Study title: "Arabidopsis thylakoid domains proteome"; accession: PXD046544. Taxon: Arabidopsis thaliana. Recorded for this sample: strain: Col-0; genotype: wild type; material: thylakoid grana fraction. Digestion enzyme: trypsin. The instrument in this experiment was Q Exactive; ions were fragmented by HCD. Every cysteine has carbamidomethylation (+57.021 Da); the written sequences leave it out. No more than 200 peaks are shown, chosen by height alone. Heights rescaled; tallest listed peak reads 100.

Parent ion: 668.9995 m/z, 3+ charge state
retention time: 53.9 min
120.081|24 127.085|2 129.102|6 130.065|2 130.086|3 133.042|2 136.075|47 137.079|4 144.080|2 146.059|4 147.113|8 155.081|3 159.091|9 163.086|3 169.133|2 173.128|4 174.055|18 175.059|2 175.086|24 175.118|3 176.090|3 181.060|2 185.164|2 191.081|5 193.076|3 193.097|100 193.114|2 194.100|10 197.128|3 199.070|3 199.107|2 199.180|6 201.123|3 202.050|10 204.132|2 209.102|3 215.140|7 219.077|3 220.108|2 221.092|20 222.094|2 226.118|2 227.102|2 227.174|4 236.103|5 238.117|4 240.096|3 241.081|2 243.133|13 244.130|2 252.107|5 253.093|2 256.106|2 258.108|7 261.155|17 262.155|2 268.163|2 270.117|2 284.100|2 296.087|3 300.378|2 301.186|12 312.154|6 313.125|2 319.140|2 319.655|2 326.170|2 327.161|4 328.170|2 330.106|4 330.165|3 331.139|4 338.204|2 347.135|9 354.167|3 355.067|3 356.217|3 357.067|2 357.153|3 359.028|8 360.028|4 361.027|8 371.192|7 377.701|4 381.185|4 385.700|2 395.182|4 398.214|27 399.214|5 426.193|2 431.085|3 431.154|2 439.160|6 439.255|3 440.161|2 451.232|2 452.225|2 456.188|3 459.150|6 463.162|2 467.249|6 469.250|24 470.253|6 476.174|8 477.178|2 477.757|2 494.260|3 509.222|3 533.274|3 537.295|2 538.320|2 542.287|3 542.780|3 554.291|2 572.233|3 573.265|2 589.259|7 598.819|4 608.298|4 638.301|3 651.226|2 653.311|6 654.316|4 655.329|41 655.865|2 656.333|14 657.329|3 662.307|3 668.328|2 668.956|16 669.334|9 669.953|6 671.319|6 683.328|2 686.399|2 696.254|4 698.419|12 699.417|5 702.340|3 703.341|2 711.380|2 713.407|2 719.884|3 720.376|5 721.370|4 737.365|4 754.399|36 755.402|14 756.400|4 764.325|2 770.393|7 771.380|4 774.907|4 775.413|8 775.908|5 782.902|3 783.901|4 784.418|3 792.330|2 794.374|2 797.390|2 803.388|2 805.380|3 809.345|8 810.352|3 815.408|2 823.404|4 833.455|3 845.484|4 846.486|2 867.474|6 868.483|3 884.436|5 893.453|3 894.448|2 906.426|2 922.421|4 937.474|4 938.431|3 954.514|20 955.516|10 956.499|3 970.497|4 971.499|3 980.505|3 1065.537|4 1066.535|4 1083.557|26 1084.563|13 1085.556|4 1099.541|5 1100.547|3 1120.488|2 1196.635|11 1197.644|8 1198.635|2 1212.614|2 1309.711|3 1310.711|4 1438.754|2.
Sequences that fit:
1) GYW[Dioxidation]QELIESIVWAHNK (confidence 0.90)
Modified residues: dioxidation on W3 | Error: +1.3 ppm | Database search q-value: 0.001 | Precursor neutral mass: 2003.977 Da
Fragment assignments:
147.113 y1+ +K
261.155 y2+ +N
398.214 y3+ +H
469.250 y4+ +A
655.329 y5+ +W
328.170 y5++
754.399 y6+ +V
377.701 y6++
867.474 y7+ +I
954.514 y8+ +S
477.757 y8++
1083.557 y9+ +E
542.287 y9++
1196.635 y10+ +I
598.819 y10++
1309.711 y11+ +L
1438.754 y12+ +E
719.884 y12++
221.092 b2+ +GY
439.160 b3+ +W[Dioxidation]
696.254 b5+ +QE
809.345 b6+ +L
922.421 b7+ +I
129.102 y1-H2O+
130.086 y1-NH3+
244.130 y2-NH3+
381.185 y3-NH3+
452.225 y4-NH3+
638.301 y5-NH3+
319.655 y5-NH3++
737.365 y6-NH3+
937.474 y8-NH3+
1065.537 y9-H2O+
1066.535 y9-NH3+
533.274 y9-H2O++
711.380 y12-NH3++
774.907 y13-H2O++
775.413 y13-NH3++
884.436 y14-NH3++
1120.488 b9-H2O+
193.097 a2+
173.128 int(SI-CO)
199.180 int(LI-CO)
201.123 int(SI)
209.102 int(AH)
215.140 int(EL-CO)
227.174 int(LI)
240.096 int(QE-H2O)
243.133 int(EL)
252.107 int(HN)
258.108 int(QE)
312.154 int(IES-H2O)
319.140 int(W[Dioxidation]Q-CO)
330.165 int(IES)
338.204 int(ELI-H2O)
347.135 int(W[Dioxidation]Q)
356.217 int(ELI)
371.192 int(QEL)
395.182 int(WAH)
476.174 int(W[Dioxidation]QE)
509.222 int(WAHN)
589.259 int(W[Dioxidation]QEL)
136.075 imm. Y
159.091 imm. W
137.079 imm. Y M+1
194.100 a2+ M+1
222.094 b2+ M+1
262.155 y2+ M+1
399.214 y3+ M+1
440.161 b3+ M+1
470.253 y4+ M+1
477.178 int(W[Dioxidation]QE) M+1
656.333 y5+ M+1
755.402 y6+ M+1
756.400 y6+ M+2
810.352 b6+ M+1
868.483 y7+ M+1
955.516 y8+ M+1
1084.563 y9+ M+1
1197.644 y10+ M+1
1310.711 y11+ M+1